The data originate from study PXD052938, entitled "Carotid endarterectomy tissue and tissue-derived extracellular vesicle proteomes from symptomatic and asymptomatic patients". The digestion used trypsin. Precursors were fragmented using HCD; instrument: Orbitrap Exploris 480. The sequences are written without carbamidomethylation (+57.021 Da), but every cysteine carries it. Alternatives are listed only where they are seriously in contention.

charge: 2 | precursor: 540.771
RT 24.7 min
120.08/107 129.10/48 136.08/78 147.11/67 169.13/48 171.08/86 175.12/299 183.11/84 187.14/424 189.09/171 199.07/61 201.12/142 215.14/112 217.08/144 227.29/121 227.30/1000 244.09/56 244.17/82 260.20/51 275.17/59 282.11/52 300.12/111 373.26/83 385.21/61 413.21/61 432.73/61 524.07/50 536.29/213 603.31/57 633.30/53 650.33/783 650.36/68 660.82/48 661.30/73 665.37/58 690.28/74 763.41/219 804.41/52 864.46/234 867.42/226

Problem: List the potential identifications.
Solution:
- ESTLNM(+31.99)VVR (high)

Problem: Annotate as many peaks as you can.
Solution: y1 = 175.12 | int. TL-28 = 187.14 | a2 = 189.09 | b2-18 = 199.07 | int. TL = 215.14 | b2 = 217.08 | b3-18 = 300.12 | y3 = 373.26 | b4-18 = 413.21 | y7^2 = 432.73 | y4 = 536.29 | y5-17 = 633.30 | y5 = 650.33 | b6-18 = 690.28 | y6 = 763.41 | y7 = 864.46

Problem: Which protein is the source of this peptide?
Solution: Serine protease HTRA1 (HTRA1, Q92743), residues 455 to 463.

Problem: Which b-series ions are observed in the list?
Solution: b2.